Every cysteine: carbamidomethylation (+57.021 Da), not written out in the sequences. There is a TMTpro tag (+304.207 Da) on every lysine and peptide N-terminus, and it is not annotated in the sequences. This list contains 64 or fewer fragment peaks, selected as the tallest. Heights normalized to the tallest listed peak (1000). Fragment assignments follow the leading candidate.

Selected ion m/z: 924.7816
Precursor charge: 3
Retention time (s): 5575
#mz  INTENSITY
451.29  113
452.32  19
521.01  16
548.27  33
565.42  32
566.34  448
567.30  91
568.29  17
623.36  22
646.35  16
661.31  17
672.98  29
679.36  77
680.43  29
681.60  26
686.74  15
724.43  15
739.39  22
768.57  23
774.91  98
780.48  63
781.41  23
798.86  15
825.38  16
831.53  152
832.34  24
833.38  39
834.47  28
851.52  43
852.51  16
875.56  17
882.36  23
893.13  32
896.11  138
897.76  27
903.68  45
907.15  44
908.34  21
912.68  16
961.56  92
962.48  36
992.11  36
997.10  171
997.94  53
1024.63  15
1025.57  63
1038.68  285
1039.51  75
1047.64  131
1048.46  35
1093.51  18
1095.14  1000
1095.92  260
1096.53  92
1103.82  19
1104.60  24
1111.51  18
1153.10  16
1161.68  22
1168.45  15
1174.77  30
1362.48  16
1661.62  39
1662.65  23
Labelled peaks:
ion	m/z
y1	451.29
y2	566.34
y3	679.36
y4	780.48
y5	851.52
b10²⁺	739.39
b11²⁺	774.91
b12	1661.62
b12²⁺	831.53
b13²⁺	896.11
b14²⁺	961.56
b15²⁺	997.10
b16²⁺	1047.64
b18²⁺	1161.68
y2-H2O	548.27
b9-H2O²⁺	672.98
b16-H2O²⁺	1038.68
b17-H2O²⁺	1095.14
y1 M+1	452.32
y2 M+1	567.30
y3 M+1	680.43
y4 M+1	781.41
y5 M+1	852.51
b12 M+1	1662.65
Suggested sequence: YM(+15.99)EEMADTADAIEMATLDK [toss-up] / YMEEM(+15.99)ADTADAIEMATLDK [toss-up]

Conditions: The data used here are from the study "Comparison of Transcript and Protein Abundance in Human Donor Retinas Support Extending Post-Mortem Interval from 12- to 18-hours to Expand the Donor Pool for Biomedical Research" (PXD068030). Species of origin: Homo sapiens. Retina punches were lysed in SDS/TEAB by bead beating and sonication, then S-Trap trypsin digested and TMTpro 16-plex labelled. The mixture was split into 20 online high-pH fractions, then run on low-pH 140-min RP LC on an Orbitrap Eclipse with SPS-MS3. Experimental condition: material: retina (macular punch inferior to fovea); mixed in multiplex: post-mortem interval 12 h and 18 h, 7 donors; fraction: high pH fraction 21% acetonitrile. Protein digestion was performed with trypsin. The peptide ions were fragmented by CID; the mass spectrometer was Orbitrap Eclipse. Fragment tolerance: 0.5 m/z.